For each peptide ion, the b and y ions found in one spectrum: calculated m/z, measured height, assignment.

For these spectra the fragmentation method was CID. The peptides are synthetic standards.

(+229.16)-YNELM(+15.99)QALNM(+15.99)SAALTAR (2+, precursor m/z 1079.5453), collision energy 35
636.32=100.0 = b3, 749.40=66.7 = b4, 950.47=33.3 = y9, 1024.50=33.3 = b6, 1208.62=33.3 = b8

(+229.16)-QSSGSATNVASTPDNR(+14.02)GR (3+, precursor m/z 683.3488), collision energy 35
232.14=4.0 = y2, 258.65=100.0 = y4^2+, 316.17=2.0 = y5^2+, 358.23=19.0 = b1, 364.69=34.0 = y6^2+, 402.26=5.0 = y3, 415.22=28.0 = y7^2+, 445.26=9.0 = b2, 458.73=12.0 = y8^2+, 494.25=9.0 = y9^2+
516.30=17.0 = y4, 532.29=14.0 = b3, 543.79=12.0 = y10^2+, 589.31=9.0 = b4, 600.81=9.0 = y11^2+, 631.33=3.0 = y5, 651.33=22.0 = y12^2+, 676.35=12.0 = b5, 728.38=18.0 = y6, 730.37=6.0 = y14^2+
747.38=33.0 = b6, 758.88=14.0 = y15^2+, 802.39=22.0 = y16^2+, 829.43=8.0 = y7, 845.91=77.0 = y17^2+, 848.43=21.0 = b7, 908.95=27.0 = b16^2+, 916.46=9.0 = y8, 937.46=29.0 = b17^2+, 962.47=43.0 = b8
987.50=10.0 = y9, 1061.54=12.0 = b9, 1086.57=1.0 = y10, 1132.58=9.0 = b10, 1219.61=7.0 = b11, 1320.66=5.0 = b12, 1516.75=2.0 = y15, 1532.74=28.0 = b14

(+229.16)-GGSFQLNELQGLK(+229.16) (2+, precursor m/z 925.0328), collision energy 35
287.19=12.0 = b1, 344.21=3.0 = b2, 376.28=42.0 = y1, 431.25=23.0 = b3, 489.36=21.0 = y2, 515.81=1.0 = y7^2+, 546.38=77.0 = y3, 578.31=38.0 = b4, 674.44=42.0 = y4, 706.37=100.0 = b5
753.43=5.0 = y11^2+, 787.52=56.0 = y5, 819.46=47.0 = b6, 933.50=23.0 = b7, 1030.61=72.0 = y7, 1062.54=69.0 = b8, 1143.69=71.0 = y8, 1175.63=40.0 = b9, 1271.75=35.0 = y9, 1303.68=39.0 = b10
1360.71=29.0 = b11, 1418.82=22.0 = y10, 1473.79=41.0 = b12, 1562.87=15.0 = y12

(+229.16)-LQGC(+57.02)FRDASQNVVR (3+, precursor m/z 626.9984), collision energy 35
274.19=4.0 = y2, 343.25=10.0 = b1, 373.26=4.0 = y3, 471.31=14.0 = b2, 487.30=11.0 = y4, 496.27=17.0 = b6^2+, 522.78=2.0 = y9^2+, 528.33=7.0 = b3, 553.78=51.0 = b7^2+, 589.30=10.0 = b8^2+
596.32=27.0 = y10^2+, 615.36=11.0 = y5, 632.82=4.0 = b9^2+, 676.33=2.0 = y11^2+, 688.36=19.0 = b4, 696.85=26.0 = b10^2+, 702.39=17.0 = y6, 704.84=8.0 = y12^2+, 753.87=100.0 = b11^2+, 768.87=23.0 = y13^2+
773.43=33.0 = y7, 803.40=83.0 = b12^2+, 835.43=8.0 = b5, 852.94=83.0 = b13^2+, 888.45=21.0 = y8

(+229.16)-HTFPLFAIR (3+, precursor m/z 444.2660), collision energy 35
234.64=2.0 = b2^2+, 288.20=1.0 = y2, 308.18=18.0 = b3^2+, 356.70=5.0 = b4^2+, 359.24=100.0 = y3, 367.23=3.0 = b1, 413.24=12.0 = b5^2+, 432.26=4.0 = y7^2+, 468.28=7.0 = b2, 486.78=2.0 = b6^2+
506.31=21.0 = y4, 522.30=1.0 = b7^2+, 615.35=46.0 = b3, 619.39=6.0 = y5, 716.45=28.0 = y6

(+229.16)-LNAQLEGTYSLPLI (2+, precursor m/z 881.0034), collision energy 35
342.24=45.0 = y3, 343.25=7.0 = b1, 455.32=3.0 = y4, 457.30=1.0 = b2, 528.33=1.0 = b3, 542.35=3.0 = y5, 656.39=3.0 = b4, 705.42=4.0 = y6, 769.48=7.0 = b5, 806.47=6.0 = y7
863.49=17.0 = y8, 898.52=8.0 = b6, 955.54=2.0 = b7, 992.53=3.0 = y9, 1056.59=9.0 = b8, 1105.61=2.0 = y10, 1219.65=10.0 = b9, 1306.68=5.0 = b10, 1418.75=4.0 = y13, 1419.77=100.0 = b11

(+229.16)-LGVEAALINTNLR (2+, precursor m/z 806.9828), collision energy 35
288.20=3.8 = y2, 343.25=63.8 = b1, 400.28=36.3 = b2, 402.25=3.8 = y3, 457.77=18.8 = y8^2+, 499.34=50.0 = b3, 503.29=10.0 = y4, 617.34=27.5 = y5, 628.39=85.0 = b4, 635.86=6.2 = y12^2+
699.42=42.5 = b5, 730.42=35.0 = y6, 770.46=75.0 = b6, 843.50=35.0 = y7, 883.55=88.8 = b7, 914.54=41.3 = y8, 985.58=85.0 = y9, 996.63=51.3 = b8, 1110.67=17.5 = b9, 1114.62=77.5 = y10
1211.72=3.8 = b10, 1213.69=18.8 = y11, 1270.71=100.0 = y12, 1325.76=11.2 = b11, 1438.85=20.0 = b12

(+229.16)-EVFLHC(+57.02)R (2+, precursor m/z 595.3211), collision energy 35
175.12=14.0 = y1, 293.15=3.0 = y4^2+, 335.15=11.0 = y2, 359.21=49.0 = b1, 416.22=3.0 = y6^2+, 428.25=31.0 = b5^2+, 458.28=32.0 = b2, 472.21=19.0 = y3, 508.27=27.0 = b6^2+, 585.29=35.0 = y4
605.35=45.0 = b3, 718.43=100.0 = b4, 732.36=43.0 = y5, 831.43=57.0 = y6, 855.49=42.0 = b5, 1015.52=19.0 = b6

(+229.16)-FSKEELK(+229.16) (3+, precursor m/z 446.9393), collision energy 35
188.64=1.0 = y1^2+, 245.18=7.0 = y2^2+, 296.69=3.0 = b3^2+, 309.70=2.0 = y3^2+, 361.21=22.0 = b4^2+, 374.23=3.0 = y4^2+, 376.28=100.0 = y1, 377.24=28.0 = b1, 425.73=32.0 = b5^2+, 438.27=10.0 = y5^2+
464.27=20.0 = b2, 481.79=16.0 = y6^2+, 482.27=20.0 = b6^2+, 489.36=60.0 = y2, 592.37=44.0 = b3, 618.40=26.0 = y3, 721.41=6.0 = b4, 747.45=5.0 = y4

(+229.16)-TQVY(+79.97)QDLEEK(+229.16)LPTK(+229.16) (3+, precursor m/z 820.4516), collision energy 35
287.69=1.1 = y3^2+, 331.22=5.7 = b1, 376.28=15.9 = y1, 459.28=13.6 = b2, 477.32=4.5 = y2, 522.86=29.6 = y5^2+, 558.34=9.1 = b3, 574.38=100.0 = y3, 587.38=42.1 = y6^2+, 651.91=13.6 = y7^2+
687.46=29.6 = y4, 765.96=5.7 = y9^2+, 801.37=8.0 = b4, 829.99=3.4 = y10^2+, 886.95=51.1 = b10^2+, 929.43=27.3 = b5, 943.49=76.1 = b11^2+, 951.50=17.1 = y11^2+, 992.02=5.7 = b12^2+, 1001.04=22.7 = y12^2+
1042.54=1.1 = b13^2+, 1044.72=61.4 = y5, 1157.54=6.8 = b7, 1173.76=3.4 = y6, 1286.59=12.5 = b8, 1302.80=2.3 = y7, 1415.63=10.2 = b9